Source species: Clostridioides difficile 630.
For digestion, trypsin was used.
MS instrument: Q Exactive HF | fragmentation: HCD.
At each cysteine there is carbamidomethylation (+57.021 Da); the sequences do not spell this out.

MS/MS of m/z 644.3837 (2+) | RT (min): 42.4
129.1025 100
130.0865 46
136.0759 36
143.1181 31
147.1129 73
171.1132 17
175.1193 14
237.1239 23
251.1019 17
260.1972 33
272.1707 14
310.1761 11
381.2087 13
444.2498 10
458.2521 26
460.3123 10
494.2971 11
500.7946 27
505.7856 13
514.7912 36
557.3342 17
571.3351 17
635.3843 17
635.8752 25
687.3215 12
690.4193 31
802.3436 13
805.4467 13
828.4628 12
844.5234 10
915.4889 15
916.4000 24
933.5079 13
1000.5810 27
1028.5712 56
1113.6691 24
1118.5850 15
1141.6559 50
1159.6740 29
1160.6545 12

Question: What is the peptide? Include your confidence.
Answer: KSLDRVESLLK (secure, 99%)

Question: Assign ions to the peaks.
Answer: y1 147.1129; y2 260.1972; y4 460.3123; y7 844.5234; y10 1159.6740; b4 444.2498; b7 828.4628; b8 915.4889; b8++ 458.2521; b9 1028.5712; b9++ 514.7912; b10 1141.6559; b10++ 571.3351; y1-H2O 129.1025; y1-NH3 130.0865; b9-H2O++ 505.7856; a9 1000.5810; a10 1113.6691; prec-H2O++ 635.3843; prec-NH3++ 635.8752

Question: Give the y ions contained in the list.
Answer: y1, y2, y4, y7 and y10.